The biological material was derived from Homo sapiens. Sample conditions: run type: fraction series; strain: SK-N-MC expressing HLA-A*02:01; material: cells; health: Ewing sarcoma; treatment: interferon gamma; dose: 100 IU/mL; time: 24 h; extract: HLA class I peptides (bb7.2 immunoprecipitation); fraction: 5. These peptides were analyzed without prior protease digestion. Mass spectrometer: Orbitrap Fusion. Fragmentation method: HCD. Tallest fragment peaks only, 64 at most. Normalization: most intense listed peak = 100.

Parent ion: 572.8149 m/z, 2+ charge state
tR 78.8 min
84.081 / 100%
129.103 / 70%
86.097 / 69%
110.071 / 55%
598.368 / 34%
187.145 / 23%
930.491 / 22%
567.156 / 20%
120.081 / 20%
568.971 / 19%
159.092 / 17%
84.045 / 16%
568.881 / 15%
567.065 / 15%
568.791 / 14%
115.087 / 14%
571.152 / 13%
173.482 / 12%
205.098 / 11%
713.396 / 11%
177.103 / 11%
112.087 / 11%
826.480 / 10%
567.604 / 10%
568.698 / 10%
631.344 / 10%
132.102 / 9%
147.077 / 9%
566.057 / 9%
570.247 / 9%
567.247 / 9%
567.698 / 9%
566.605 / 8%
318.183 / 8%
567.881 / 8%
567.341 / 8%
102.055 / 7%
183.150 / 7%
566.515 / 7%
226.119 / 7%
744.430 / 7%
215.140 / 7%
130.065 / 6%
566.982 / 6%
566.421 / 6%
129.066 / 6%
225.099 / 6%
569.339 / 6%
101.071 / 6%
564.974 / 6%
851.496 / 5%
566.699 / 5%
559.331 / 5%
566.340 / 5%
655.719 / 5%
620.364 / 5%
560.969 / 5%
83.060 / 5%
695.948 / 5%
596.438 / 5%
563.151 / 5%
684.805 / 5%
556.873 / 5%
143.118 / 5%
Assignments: 132.102 y1, 631.344 y5, 744.430 y6, 930.491 y8, 215.140 b2, 187.145 a2, 84.045 E-H2O immonium, 86.097 L/I immonium, 102.055 E immonium, 112.087 R-NH3 immonium
Possible sequences: {"TIADIVEDRL": "90%"}
PTMs: none; Formula: C49H85N13O18; Precursor mass error: +1.5 ppm; Explained intensity: 21%; Bonds covered: 4 of 9; Species: Homo sapiens; Observed mass: 1143.615 Da; Order not shown by the fragments: T1-I2, A3-D4, V6-R9